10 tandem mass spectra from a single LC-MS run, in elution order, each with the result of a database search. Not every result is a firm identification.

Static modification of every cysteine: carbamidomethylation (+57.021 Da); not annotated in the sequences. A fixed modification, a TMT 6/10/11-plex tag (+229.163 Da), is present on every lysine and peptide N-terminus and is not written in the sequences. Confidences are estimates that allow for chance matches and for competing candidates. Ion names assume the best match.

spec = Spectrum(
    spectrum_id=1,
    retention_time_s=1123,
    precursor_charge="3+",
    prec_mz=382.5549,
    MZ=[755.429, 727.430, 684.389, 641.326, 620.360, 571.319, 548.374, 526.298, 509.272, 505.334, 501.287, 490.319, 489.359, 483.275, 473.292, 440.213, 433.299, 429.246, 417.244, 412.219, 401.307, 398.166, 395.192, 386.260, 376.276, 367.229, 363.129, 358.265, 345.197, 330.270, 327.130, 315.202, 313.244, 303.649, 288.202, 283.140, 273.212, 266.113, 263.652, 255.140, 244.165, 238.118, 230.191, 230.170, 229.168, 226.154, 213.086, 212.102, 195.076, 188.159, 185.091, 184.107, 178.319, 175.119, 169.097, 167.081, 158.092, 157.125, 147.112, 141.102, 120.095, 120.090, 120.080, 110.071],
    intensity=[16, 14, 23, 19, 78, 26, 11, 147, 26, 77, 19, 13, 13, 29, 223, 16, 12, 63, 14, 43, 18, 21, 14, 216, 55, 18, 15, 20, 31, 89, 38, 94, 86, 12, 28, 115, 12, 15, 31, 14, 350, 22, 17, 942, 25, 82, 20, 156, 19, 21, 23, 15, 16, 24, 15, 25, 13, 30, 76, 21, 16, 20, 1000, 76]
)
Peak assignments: none
Assignment: none found

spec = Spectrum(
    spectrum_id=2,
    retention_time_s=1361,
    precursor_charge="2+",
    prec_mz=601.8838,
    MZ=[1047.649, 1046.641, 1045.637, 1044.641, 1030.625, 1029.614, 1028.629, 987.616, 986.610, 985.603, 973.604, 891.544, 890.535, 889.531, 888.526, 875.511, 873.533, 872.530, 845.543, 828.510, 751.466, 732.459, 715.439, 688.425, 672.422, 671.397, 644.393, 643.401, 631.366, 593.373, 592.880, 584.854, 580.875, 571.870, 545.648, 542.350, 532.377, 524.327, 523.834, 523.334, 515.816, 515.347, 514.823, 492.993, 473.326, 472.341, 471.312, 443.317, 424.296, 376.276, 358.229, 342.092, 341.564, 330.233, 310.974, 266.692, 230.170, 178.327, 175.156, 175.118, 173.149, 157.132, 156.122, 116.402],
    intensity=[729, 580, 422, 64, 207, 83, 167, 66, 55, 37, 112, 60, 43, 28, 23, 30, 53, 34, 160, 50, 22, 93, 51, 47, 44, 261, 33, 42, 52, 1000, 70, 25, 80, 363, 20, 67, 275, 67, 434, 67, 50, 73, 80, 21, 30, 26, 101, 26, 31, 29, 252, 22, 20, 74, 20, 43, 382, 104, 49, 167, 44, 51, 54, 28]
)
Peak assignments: none
Assignment: none found

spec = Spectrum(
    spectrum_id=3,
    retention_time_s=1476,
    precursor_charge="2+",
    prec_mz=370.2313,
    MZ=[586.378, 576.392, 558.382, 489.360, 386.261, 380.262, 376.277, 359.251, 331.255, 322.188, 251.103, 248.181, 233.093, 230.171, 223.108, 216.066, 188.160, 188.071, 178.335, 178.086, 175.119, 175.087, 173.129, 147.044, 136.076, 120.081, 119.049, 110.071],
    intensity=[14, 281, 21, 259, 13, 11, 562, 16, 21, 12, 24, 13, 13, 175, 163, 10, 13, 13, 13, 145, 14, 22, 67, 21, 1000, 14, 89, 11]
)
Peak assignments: none
Assignment: none found

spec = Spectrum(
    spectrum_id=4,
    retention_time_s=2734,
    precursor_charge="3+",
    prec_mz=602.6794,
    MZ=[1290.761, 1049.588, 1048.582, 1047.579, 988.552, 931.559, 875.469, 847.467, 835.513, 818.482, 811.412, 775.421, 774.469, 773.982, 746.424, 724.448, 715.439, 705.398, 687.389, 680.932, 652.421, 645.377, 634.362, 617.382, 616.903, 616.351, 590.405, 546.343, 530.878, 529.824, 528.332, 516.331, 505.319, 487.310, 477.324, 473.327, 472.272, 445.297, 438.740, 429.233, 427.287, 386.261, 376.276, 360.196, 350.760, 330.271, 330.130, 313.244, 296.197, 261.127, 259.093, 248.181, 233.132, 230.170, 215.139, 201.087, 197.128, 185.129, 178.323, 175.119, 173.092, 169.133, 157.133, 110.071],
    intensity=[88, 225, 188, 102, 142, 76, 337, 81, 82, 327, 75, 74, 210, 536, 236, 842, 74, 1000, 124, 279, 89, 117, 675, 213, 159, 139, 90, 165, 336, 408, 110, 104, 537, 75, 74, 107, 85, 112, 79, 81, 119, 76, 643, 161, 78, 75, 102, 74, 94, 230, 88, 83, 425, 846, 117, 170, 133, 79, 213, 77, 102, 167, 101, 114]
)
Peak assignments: none
Assignment: unidentified

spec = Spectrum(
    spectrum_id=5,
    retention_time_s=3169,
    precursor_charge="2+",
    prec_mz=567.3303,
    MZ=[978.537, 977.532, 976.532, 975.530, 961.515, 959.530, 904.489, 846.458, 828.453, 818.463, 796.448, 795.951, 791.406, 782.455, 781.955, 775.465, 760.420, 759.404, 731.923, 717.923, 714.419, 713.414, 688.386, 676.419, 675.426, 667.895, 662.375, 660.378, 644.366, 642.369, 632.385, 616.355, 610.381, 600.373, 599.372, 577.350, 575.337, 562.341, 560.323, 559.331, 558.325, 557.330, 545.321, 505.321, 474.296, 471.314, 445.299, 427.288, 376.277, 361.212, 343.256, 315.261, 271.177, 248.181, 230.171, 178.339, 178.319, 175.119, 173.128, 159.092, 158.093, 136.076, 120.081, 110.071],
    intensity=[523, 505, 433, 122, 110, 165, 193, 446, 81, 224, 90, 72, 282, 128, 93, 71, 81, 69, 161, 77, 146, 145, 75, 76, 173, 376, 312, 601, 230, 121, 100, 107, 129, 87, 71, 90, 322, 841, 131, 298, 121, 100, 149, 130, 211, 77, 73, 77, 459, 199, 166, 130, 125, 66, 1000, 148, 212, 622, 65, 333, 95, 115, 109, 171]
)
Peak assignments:
175.119  y1
575.337  y4
791.406  y6
343.256  b1
559.331  b3
660.378  b4
846.458  b5
158.093  y1-NH3
271.177  y2-NH3
642.369  b4-H2O
828.453  b5-H2O
315.261  a1
632.385  a4
818.463  a5
558.325  p-H2O²⁺
159.092  imm. W
230.171  tag ion
Assignment: LSETWLR, 0.70; else another sequence or form, 0.30

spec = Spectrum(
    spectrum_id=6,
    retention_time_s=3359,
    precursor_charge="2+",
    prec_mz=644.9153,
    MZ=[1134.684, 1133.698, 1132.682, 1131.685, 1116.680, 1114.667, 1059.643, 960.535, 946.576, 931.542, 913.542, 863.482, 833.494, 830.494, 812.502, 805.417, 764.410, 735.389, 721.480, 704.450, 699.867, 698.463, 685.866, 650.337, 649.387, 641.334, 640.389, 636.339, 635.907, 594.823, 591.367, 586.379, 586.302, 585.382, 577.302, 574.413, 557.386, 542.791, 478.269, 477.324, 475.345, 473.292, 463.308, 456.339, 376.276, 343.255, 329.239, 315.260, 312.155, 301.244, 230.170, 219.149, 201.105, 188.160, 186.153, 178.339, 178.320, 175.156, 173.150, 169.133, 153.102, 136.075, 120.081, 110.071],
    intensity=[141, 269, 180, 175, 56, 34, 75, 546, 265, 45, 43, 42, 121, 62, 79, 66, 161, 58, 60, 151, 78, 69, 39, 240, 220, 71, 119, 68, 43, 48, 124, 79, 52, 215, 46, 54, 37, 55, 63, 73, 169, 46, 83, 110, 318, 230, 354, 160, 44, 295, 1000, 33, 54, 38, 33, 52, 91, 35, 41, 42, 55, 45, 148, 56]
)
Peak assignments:
376.276  y1
463.308  y2
591.367  y3
704.450  y4
833.494  y5
946.576  y6
343.255  b1
456.339  b2
585.382  b3
698.463  b4
315.260  a1
557.386  a3
635.907  p-H2O²⁺
230.170  tag ion
Assignment: IIEIQSK, 0.45; else IIELQSK, 0.45

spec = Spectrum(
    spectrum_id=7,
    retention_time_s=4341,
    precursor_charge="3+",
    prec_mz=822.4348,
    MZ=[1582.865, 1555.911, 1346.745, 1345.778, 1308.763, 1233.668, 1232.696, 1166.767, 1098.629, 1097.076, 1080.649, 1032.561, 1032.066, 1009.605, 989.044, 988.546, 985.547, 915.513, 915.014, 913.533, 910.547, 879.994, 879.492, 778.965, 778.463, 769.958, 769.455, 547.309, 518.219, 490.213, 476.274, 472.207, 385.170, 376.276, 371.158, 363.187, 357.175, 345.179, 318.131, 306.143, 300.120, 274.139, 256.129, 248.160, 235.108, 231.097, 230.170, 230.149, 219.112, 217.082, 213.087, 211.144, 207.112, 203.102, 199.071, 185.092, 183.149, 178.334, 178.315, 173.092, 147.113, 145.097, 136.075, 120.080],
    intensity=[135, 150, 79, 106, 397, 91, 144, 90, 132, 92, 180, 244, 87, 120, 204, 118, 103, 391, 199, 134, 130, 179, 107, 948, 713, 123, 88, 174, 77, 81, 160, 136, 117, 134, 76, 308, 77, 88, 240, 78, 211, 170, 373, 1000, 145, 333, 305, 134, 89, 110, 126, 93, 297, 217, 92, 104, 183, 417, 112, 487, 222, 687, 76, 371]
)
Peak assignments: none
Assignment: unassigned

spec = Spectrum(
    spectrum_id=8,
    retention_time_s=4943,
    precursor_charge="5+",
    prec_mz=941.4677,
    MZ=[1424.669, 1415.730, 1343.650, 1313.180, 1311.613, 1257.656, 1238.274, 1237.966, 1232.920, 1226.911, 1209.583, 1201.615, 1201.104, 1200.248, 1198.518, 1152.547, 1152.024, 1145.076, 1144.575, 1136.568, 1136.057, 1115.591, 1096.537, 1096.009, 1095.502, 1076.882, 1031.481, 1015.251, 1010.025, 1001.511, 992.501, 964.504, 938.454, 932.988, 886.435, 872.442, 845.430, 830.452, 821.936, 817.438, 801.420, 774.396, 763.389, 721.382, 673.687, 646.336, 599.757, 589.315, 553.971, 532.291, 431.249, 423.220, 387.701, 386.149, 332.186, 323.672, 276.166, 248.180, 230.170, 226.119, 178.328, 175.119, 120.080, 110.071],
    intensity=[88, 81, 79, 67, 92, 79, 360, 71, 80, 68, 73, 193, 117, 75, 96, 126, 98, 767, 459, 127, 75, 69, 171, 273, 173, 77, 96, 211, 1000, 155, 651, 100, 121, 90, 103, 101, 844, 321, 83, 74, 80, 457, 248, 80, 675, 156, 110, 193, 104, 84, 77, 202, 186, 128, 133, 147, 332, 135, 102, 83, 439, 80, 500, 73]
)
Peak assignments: none
Assignment: no confident match

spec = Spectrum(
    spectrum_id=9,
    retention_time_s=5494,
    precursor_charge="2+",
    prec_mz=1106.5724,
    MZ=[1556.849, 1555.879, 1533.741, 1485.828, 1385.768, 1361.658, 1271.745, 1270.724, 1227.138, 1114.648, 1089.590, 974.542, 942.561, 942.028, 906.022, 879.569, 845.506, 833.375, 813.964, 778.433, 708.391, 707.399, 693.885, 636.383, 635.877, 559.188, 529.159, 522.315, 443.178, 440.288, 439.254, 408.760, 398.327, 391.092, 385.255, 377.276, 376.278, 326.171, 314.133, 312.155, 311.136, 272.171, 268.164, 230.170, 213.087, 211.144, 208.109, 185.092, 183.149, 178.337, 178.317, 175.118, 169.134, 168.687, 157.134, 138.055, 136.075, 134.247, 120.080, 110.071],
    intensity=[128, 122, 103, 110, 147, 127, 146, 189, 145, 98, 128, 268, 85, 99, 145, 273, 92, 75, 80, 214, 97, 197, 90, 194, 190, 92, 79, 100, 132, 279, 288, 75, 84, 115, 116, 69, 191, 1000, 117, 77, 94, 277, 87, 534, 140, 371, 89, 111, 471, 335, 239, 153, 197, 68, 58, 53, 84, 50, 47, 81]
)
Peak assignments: none
Assignment: none found

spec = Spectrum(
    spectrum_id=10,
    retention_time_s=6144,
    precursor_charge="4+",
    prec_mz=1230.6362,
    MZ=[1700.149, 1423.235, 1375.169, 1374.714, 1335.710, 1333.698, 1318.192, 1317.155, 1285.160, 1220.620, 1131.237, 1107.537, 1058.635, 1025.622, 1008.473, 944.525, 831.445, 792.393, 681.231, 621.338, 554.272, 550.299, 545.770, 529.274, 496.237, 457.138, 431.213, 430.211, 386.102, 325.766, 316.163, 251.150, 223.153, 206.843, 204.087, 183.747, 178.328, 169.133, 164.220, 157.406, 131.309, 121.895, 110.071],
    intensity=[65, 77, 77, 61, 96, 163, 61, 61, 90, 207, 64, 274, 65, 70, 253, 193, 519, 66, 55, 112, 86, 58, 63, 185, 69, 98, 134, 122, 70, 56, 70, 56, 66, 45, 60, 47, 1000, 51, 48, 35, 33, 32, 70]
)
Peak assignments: none
Assignment: unassigned

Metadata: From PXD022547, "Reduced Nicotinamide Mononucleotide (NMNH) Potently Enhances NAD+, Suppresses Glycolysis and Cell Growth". Species: Homo sapiens. Experimental condition: material: cultured cells. Cleavage enzyme: trypsin. Note that the data were acquired on Orbitrap Fusion Lumos with HCD fragmentation.